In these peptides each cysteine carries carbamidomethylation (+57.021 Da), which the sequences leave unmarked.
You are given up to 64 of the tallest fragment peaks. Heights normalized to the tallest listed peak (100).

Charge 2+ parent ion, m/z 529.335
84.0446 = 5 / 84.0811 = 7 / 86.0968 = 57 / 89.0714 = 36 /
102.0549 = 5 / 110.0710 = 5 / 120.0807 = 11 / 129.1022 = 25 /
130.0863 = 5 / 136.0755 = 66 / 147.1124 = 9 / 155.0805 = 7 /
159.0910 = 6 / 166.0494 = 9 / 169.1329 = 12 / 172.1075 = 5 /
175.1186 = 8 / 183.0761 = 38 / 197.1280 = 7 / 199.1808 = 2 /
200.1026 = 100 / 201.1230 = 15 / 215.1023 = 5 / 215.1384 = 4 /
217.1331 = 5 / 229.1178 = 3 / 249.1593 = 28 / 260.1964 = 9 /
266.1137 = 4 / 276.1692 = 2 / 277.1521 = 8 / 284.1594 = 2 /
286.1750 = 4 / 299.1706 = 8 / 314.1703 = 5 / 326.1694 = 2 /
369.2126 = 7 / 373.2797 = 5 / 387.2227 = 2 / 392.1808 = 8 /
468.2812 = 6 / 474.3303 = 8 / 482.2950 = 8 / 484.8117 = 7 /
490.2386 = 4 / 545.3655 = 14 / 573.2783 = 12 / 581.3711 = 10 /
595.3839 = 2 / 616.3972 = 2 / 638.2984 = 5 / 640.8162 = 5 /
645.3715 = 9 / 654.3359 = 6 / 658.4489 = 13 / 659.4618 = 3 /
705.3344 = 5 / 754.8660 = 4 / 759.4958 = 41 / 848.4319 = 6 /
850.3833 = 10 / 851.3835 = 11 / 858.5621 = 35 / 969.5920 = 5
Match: AQVTLATILK
Confidence: 0.99
Modified residues: none; Calculated monoisotopic mass: 1056.6543 Da; Explained intensity: 55%; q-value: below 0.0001; Measured neutral mass: 1056.655 Da; Residues whose order the peaks leave open: A1-Q2
Fragment annotation: 200.1026 [b_2], 86.0968 [imm. L/I], 759.4958 [y_7], 183.0761 [b_2-NH3], 858.5621 [y_8], 129.1022 [y_1-H2O], 201.1230 [int VT], 545.3655 [y_5], 658.4489 [y_6], 260.1964 [y_2], 147.1124 [y_1], 474.3303 [y_4], 299.1706 [b_3], 484.8117 [y_9-H2O^2], 197.1280 [int TL-H2O], 84.0811 [imm. K-NH3], 84.0446 [imm. Q-NH3], 172.1075 [a_2], 373.2797 [y_3], 969.5920 [y_9-NH3], 130.0863 [y_1-NH3], 286.1750 [int TLA], 215.1384 [int TL], 387.2227 [int TLAT]

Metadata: Species of origin: Nasonia vitripennis. Enzymatic digestion was performed using trypsin. The instrument used was Q Exactive HF.